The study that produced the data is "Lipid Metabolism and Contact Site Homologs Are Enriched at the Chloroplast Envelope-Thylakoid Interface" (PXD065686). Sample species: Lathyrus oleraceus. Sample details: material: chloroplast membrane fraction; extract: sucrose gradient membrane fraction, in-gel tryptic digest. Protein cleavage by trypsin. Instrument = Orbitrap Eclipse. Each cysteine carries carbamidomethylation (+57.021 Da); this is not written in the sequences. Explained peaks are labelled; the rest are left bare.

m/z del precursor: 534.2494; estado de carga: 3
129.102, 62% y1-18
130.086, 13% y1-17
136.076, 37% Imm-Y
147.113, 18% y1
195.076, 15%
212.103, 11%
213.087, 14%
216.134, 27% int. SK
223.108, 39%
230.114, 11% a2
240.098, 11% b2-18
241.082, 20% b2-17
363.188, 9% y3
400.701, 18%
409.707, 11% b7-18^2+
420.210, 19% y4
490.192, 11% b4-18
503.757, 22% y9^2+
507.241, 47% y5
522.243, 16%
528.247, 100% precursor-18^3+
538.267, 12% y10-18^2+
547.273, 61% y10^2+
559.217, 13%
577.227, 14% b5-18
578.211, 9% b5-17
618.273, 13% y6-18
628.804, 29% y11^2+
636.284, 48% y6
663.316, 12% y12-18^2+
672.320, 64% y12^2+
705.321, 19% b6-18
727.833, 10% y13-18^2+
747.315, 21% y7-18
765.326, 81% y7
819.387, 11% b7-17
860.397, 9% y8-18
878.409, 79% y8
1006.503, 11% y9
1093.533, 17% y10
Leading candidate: QESYSKLEESGSEK
Reliability: very strong, 99%
Modifications: none
Chemical formula: C66H105N17O29
Theoretical neutral mass: 1599.7264 Da
Error: -0.0 ppm
Bonds covered: 11 of 13
Residues the ladder does not order: Q1-E2, S12-E13